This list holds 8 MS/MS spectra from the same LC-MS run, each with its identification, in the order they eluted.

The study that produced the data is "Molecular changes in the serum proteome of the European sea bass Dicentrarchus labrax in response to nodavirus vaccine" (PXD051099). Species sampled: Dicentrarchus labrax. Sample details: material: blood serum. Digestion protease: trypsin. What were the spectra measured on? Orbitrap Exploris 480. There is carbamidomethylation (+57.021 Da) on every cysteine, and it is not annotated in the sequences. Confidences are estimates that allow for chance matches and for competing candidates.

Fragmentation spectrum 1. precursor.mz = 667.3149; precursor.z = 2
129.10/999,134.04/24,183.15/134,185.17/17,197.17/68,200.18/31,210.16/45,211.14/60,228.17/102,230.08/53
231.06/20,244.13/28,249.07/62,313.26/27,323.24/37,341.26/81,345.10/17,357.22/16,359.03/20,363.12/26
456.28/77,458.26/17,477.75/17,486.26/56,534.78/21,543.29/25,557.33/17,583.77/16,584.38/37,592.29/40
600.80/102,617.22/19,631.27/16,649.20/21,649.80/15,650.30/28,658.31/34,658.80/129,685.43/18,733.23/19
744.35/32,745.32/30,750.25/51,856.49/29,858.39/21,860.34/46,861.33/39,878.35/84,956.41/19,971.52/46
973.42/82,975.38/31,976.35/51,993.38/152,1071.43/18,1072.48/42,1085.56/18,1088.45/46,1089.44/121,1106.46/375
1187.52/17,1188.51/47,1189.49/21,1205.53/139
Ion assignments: 134.04 y1, 200.18 a2, 210.16 b2-H2O, 211.14 b2-NH3, 228.17 b2, 230.08 internal ND, 231.06 y2-H2O, 244.13 internal DK, 249.07 y2, 313.26 a3, 323.24 b3-H2O, 341.26 b3, 345.10 y3-H2O, 357.22 internal IDK, 363.12 y3, 456.28 b4, 458.26 internal IDKT, 477.75 b9-NH3^2, 486.26 b9^2, 534.78 b10-NH3^2, 543.29 b10^2, 584.38 b5, 592.29 b11-NH3^2, 600.80 b11^2, 649.20 y6, 658.31 prec-H2O^2, 658.80 prec-NH3^2, 685.43 b6, 733.23 y7-NH3, 750.25 y7, 856.49 b8, 860.34 y8-H2O, 861.33 y8-NH3, 878.35 y8, 971.52 b9, 976.35 y9-NH3, 993.38 y9, 1085.56 b10, 1088.45 y10-H2O, 1089.44 y10-NH3, 1106.46 y10, 1187.52 y11-H2O, 1188.51 y11-NH3, 1205.53 y11
Best candidate: KVIDKTGNDNDD
How sure: 0.99

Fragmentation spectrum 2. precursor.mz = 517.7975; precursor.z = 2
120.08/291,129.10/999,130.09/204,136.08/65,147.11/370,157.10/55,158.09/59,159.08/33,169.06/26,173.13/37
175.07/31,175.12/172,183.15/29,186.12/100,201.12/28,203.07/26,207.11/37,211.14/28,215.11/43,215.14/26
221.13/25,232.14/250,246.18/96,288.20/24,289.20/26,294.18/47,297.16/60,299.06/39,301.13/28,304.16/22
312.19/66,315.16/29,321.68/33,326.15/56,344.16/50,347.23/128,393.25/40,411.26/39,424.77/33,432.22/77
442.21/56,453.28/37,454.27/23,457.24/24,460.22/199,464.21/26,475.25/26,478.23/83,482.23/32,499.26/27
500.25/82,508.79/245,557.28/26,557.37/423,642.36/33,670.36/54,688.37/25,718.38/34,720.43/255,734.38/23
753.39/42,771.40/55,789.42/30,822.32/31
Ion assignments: 129.10 y1-H2O, 130.09 y1-NH3, 136.08 imm. Y, 147.11 y1, 159.08 a2, 169.06 b2-H2O, 173.13 internal TV-CO, 183.15 internal PI-CO, 186.12 internal GK, 201.12 internal TV, 211.14 internal PI, 215.14 internal IT, 246.18 y2, 294.18 internal PIT-H2O, 297.16 b3-H2O, 312.19 internal PIT, 315.16 b3, 347.23 y3, 411.26 internal PITV, 424.77 y7^2, 453.28 y8^2, 460.22 b4-H2O, 475.25 internal YPIT, 478.23 b4, 508.79 prec-H2O^2, 557.28 b5-H2O, 557.37 y5, 670.36 b6-H2O, 688.37 b6, 720.43 y6, 771.40 b7-H2O, 789.42 b7
Best candidate: EGKYPITVK
How sure: 0.99

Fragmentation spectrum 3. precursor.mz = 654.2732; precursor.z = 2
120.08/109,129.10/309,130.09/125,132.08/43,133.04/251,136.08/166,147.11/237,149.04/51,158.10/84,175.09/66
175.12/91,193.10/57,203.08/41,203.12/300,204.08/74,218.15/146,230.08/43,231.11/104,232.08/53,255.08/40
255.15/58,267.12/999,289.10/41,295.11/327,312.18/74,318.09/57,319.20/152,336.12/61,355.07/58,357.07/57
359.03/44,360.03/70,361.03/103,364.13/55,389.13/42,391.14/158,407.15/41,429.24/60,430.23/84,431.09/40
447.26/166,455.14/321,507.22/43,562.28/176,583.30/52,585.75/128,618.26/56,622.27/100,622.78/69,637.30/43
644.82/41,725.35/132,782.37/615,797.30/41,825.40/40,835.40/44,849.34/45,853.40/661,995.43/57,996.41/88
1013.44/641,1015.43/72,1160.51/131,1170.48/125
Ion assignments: 120.08 imm. F, 129.10 y1-H2O, 130.09 y1-NH3, 133.04 imm. C(cam), 136.08 imm. Y, 147.11 y1, 204.08 internal CA-CO, 218.15 y2, 231.11 b2-CH4SO, 232.08 internal CA, 267.12 a2, 289.10 internal CAG, 295.11 b2, 319.20 y3, 336.12 internal GYD, 391.14 b3-CH4SO, 429.24 y4-H2O, 430.23 y4-NH3, 447.26 y4, 455.14 b3, 507.22 y9^2, 562.28 y5, 622.27 prec-CH4SO^2, 725.35 y6, 782.37 y7, 853.40 y8, 995.43 y9-H2O, 996.41 y9-NH3, 1013.44 y9, 1160.51 y10
Best candidate: M[+15.9949]FCAGYDQTAK
How sure: 0.99

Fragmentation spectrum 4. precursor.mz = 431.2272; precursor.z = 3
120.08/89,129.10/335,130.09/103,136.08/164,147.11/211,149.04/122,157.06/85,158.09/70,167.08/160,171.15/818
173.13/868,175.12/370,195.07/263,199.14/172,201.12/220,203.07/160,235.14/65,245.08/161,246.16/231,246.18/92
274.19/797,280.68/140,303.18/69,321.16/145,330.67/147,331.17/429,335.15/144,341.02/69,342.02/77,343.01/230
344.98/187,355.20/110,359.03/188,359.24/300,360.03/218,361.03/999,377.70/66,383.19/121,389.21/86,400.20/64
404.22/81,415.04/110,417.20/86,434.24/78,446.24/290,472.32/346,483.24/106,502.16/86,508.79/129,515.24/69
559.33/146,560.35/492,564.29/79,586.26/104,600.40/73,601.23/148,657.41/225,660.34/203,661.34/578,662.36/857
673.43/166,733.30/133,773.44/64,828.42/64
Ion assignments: 158.09 y1-NH3, 175.12 y1, 280.68 y5^2, 502.16 b4-H2O, 508.79 y9^2, 560.35 y5, 601.23 b5-H2O, 673.43 y6
Best candidate: QM[+15.9949]DEVLSGKLR
How sure: 0.90

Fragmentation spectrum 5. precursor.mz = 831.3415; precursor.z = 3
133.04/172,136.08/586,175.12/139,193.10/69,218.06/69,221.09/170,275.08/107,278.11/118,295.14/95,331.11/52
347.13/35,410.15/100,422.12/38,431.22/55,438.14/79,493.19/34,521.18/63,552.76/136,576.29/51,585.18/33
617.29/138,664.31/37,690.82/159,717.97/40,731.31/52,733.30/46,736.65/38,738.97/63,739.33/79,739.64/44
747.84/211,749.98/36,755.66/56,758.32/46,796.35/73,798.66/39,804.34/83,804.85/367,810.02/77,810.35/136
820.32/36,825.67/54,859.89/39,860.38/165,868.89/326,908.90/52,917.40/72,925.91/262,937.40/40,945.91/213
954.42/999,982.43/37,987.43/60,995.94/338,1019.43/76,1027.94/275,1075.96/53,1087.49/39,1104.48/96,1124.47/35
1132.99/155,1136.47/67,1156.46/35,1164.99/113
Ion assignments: 133.04 imm. C(cam), 136.08 imm. Y, 175.12 y1, 193.10 a2, 218.06 internal GC, 221.09 b2, 275.08 internal GGC, 278.11 b3, 410.15 a4, 422.12 internal GGCM[+15.9949], 431.22 y6^2, 438.14 b4, 521.18 b5-CH4SO, 552.76 y8^2, 576.29 y4, 585.18 b5, 617.29 y9^2, 690.82 y10^2, 738.97 y17^3, 739.33 y11-NH3^2, 747.84 y11^2, 796.35 y12-NH3^2, 825.67 prec-NH3^3, 859.89 y13-H2O^2, 860.38 y13-NH3^2, 868.89 y13^2, 917.40 y14-NH3^2, 925.91 y14^2, 945.91 y15-NH3^2, 954.42 y15^2, 995.94 y16-CH4SO^2, 1019.43 y16-NH3^2, 1027.94 y16^2, 1087.49 y8-NH3, 1104.48 y18-CH4SO^2, 1132.99 y19-CH4SO^2, 1136.47 y18^2, 1156.46 y19-NH3^2, 1164.99 y19^2
Best candidate: YGGCM[+15.9949]GNQNNFENERECLQR
How sure: 0.99

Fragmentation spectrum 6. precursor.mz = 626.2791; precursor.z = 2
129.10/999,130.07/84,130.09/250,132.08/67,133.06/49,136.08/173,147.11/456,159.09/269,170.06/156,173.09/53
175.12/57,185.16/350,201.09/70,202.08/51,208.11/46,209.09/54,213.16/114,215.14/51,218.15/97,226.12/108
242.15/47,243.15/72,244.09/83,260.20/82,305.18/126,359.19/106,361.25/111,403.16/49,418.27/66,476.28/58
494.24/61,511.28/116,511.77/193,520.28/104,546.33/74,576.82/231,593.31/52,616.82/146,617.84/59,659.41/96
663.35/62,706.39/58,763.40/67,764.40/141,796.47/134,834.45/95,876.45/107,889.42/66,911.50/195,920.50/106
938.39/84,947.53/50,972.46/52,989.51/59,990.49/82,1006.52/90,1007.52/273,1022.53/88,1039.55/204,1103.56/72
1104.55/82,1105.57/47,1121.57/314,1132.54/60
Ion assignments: 129.10 y1-H2O, 130.09 y1-NH3, 147.11 y1, 173.09 a2, 201.09 b2, 243.15 y2-H2O, 938.39 y8
Best candidate: EAIDNADFDNK
How sure: 0.90

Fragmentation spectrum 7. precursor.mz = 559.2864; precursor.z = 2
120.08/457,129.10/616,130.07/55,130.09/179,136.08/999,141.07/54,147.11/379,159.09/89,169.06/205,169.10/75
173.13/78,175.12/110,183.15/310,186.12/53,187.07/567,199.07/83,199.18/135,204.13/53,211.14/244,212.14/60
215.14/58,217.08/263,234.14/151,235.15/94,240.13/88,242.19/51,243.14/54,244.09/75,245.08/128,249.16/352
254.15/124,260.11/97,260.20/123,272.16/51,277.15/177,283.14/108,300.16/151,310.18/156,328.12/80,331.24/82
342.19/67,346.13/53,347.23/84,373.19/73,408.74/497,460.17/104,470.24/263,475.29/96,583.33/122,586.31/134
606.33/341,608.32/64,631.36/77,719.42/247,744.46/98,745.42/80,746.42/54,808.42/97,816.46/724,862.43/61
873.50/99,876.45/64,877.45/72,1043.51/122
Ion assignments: 129.10 y1-H2O, 130.09 y1-NH3, 147.11 y1, 217.08 a2, 242.19 y2-H2O, 245.08 b2, 260.20 y2, 346.13 a3, 631.36 y5, 744.46 y6, 873.50 y7
Best candidate: DEELELELK
How sure: 0.90
Likely co-fragmented peptide: EGIPLMQISK/2 at m/z 558.31, with 187.07 b2, 234.14 y2, 300.16 b3, 347.23 y3, 475.29 y4, 606.33 y5, 719.42 y6, 816.46 y7

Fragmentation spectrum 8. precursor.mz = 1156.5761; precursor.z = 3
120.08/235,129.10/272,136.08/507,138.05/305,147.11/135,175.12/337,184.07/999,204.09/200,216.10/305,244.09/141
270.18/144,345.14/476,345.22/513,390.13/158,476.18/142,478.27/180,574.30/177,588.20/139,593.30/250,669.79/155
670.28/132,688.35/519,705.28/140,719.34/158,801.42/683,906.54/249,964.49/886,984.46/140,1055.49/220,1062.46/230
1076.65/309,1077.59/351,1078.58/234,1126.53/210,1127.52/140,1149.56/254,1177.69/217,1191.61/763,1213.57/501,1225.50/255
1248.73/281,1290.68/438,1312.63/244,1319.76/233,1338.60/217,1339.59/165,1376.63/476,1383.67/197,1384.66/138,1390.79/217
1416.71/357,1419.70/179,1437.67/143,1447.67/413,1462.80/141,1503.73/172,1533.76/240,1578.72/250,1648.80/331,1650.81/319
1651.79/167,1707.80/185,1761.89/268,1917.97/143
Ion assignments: 136.08 imm. Y, 175.12 y1, 270.18 internal VLG, 345.22 y3, 574.30 y5, 588.20 b6-H2O, 688.35 y6, 705.28 b7, 801.42 y7, 964.49 y8, 1062.46 b10, 1191.61 y10, 1225.50 b11, 1290.68 y11, 1338.60 b12, 1419.70 y12, 1437.67 b13, 1533.76 y13, 1648.80 y14, 1761.89 y15, 1917.97 y17
Best candidate: ANM[+15.9949]DGTVLEDYLVLGVLDNEVNLYLNNDGLR
How sure: 0.99
Likely co-fragmented peptide: LAVSEVVHQATLDVDEAGATAAAATGIGITLLSFR/3 at m/z 1156.62, with 906.54 y8, 1076.65 y10, 1177.69 y11, 1248.73 y12, 1319.76 y13, 1462.80 b14